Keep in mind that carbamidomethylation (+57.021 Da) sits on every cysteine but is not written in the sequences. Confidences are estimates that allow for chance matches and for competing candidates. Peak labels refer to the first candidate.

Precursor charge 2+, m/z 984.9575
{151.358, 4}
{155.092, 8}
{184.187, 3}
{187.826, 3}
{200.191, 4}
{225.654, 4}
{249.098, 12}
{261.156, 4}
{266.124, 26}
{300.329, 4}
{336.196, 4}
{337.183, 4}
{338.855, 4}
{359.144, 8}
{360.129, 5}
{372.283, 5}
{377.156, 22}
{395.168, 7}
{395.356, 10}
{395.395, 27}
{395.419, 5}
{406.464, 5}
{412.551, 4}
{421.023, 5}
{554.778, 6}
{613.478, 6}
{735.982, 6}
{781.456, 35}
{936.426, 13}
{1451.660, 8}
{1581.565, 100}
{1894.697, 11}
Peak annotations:
261.16  y2
936.43  y8
266.12  b2
395.17  b3
249.10  b2-NH3
377.16  b3-H2O
Possible peptides:
1) HQEPVIVDDDTSDKENK [90%]
Elemental formula: C81H129N23O34
Calculated mass: 1967.9072 Da
Matched intensity: 23%
Bond coverage: 4 of 16
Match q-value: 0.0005
Order taken from the database: H1-Q2, P4-D9, D10-E15, N16-K17

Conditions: The specimen is from Schistosoma mansoni. The sample: material: esophageal fragment of adult worm; time: adult, 45 days after mouse infection. The proteins underwent trypsin digestion. Acquired on Q Exactive HF.